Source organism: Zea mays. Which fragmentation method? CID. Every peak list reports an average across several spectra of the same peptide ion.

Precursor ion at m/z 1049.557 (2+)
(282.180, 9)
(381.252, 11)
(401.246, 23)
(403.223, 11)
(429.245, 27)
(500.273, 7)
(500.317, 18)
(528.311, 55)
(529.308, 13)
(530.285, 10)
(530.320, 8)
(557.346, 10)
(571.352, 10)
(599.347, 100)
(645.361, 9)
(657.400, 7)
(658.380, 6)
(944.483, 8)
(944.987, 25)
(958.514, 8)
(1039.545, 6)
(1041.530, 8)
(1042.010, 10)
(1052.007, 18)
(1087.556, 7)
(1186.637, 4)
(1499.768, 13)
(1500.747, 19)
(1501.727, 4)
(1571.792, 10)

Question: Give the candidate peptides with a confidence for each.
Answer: PLAFVAPDTVEEALLEDIR (0.99)

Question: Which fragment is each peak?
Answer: 403.223 = y3, 645.361 = y5, 958.514 = y8, 1087.556 = y9, 1186.637 = y10, 1499.768 = y13, 944.483 = y17++, 282.180 = b3, 429.245 = b4, 528.311 = b5, 599.347 = b6, 401.246 = a4, 500.317 = a5, 571.352 = a6, 529.308 = b5 13C, 530.320 = b5 13C2, 1500.747 = y13 13C, 1501.727 = y13 13C2

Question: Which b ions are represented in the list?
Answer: b3, b4, b5 and b6.

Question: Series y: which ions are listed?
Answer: y3, y5, y8, y9, y10, y13 and y17.